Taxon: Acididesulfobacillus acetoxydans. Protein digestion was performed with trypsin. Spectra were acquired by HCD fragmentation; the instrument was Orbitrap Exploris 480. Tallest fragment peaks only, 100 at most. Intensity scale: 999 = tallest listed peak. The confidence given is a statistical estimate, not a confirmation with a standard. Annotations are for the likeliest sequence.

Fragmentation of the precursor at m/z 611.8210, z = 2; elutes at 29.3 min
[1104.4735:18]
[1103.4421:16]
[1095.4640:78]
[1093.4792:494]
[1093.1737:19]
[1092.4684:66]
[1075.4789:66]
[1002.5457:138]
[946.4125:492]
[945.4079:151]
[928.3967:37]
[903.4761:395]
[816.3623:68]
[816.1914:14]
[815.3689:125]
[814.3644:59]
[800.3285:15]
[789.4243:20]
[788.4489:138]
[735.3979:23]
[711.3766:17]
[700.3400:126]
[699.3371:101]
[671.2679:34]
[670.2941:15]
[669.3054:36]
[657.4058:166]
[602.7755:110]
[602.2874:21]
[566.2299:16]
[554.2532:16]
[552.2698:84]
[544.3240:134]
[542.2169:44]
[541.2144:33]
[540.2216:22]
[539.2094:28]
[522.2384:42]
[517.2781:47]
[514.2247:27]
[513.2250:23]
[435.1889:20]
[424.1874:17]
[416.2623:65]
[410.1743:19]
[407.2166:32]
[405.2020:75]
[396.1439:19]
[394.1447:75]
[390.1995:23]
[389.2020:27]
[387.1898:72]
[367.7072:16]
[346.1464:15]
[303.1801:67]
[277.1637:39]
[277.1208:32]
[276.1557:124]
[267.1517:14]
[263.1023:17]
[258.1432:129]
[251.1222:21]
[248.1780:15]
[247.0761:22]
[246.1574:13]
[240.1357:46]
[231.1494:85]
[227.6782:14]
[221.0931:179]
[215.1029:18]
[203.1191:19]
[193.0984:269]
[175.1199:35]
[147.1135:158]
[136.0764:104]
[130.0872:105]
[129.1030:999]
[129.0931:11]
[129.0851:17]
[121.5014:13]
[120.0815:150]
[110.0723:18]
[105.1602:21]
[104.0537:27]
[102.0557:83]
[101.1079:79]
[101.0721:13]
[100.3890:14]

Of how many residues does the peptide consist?
Residues: 11.

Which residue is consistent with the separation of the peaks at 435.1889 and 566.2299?
Delta = 131.0410; match: methionine (M) (residue mass 131.0405).

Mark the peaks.
903.48 y8 | 193.10 a2 | 221.09 b2 | 657.41 y6 | 1002.55 y9 | 788.45 y7 | 544.32 y5 | 136.08 imm Y | 303.18 y3 | 416.26 y4 | 175.12 y1 | 104.05 imm M | 435.19 b4 | 566.23 b5 | 346.15 internal VDM | 246.16 y2 | 101.07 imm Q

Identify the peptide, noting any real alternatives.
GYVDMLQIGAR
Reliability: 0.99
Apparently also in the isolation window: KFMDFFEEK [z=2] - 147.11 y1 | 276.16 y2 | 405.20 y3 | 407.22 b3 | 522.24 b4 | 552.27 y4 | 669.31 b5 | 699.34 y5 | 814.36 y6 | 945.41 y7